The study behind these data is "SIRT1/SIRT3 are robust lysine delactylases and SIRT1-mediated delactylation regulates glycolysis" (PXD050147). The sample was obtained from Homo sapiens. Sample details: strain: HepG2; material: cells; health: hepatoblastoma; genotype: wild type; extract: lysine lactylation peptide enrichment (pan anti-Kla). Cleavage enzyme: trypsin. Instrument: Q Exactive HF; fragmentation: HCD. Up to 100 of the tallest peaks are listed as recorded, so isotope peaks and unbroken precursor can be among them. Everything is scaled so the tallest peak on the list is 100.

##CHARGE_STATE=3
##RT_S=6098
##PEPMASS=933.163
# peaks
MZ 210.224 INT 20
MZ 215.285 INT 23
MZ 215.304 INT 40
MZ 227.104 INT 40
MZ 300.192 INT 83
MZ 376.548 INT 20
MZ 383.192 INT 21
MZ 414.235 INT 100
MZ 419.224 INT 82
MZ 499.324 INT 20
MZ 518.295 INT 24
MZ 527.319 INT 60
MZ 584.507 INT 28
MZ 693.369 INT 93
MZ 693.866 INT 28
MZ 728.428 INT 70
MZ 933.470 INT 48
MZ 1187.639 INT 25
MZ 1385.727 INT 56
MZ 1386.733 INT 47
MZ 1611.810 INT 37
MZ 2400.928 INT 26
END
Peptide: VK(+72.02)NIPSIFNTPEPTTTQEPLVGSQK
Est. probability: 0.40
Not ruled out: other [0.60]
Fragment assignments: y4 (419.224) | y5 (518.295) | y7 (728.428) | y11 (1187.639) | y13 (1385.727) | y13(2+) (693.369) | y15 (1611.810) | b2 (300.192) | b3 (414.235) | b4 (527.319) | a4 (499.324) | PE internal (227.104) | y13(2+) 13C (693.866) | y13 13C (1386.733)